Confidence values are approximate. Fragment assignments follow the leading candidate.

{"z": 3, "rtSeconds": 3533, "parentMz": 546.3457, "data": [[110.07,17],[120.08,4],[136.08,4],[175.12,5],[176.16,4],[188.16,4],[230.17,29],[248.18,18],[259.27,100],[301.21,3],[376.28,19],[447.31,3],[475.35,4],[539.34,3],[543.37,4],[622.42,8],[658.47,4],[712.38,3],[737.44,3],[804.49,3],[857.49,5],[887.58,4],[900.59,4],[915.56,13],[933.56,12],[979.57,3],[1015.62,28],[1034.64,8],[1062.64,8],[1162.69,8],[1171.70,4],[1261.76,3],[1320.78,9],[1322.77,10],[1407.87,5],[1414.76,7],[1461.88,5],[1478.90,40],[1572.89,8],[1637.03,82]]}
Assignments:
| m/z | ion |
|---|---|
| 376.28 | y1 +K(tmt) |
| 475.35 | y2 +V |
| 622.42 | y3 +F |
| 737.44 | y4 +D |
| 979.57 | y6 +LE |
| 301.21 | b1 +(tmt)-A |
| 658.47 | b2 +K(tmt) |
| 900.59 | b4 +LE |
| 1015.62 | b5 +D |
| 1162.69 | b6 +F |
| 1261.76 | b7 +V |
| 1637.03 | prec |
| 120.08 | imm F |
| 230.17 | intact tag |
Proposed sequence: (tmt)-AK(tmt)LEDFVK(tmt)
Assignment confidence: 0.99
Modifications: a TMT 6/10/11-plex tag on the N-terminus, a TMT 6/10/11-plex tag on K2 and a TMT 6/10/11-plex tag on K8
Theoretical neutral mass: 1636.0168 Da
Share of listed intensity explained: 40%
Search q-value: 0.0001
Protein match: Uncharacterized protein YvbT (yvbT, O32254)
Protein's organism: Bacillus subtilis
Precursor neutral mass: 1636.015 Da
Residues the ladder does not order: L3-E4

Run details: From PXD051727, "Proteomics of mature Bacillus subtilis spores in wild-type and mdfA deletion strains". Species: Bacillus subtilis PY79. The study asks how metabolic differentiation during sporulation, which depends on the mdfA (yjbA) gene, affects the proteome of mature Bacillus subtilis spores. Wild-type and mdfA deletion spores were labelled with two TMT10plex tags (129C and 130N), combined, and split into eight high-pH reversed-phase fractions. Conditions of this sample: strain: PY79; material: mature spores; extract: high pH reversed-phase peptide fraction; fraction: 6. The proteins underwent trypsin digestion. These spectra were measured on Orbitrap Fusion.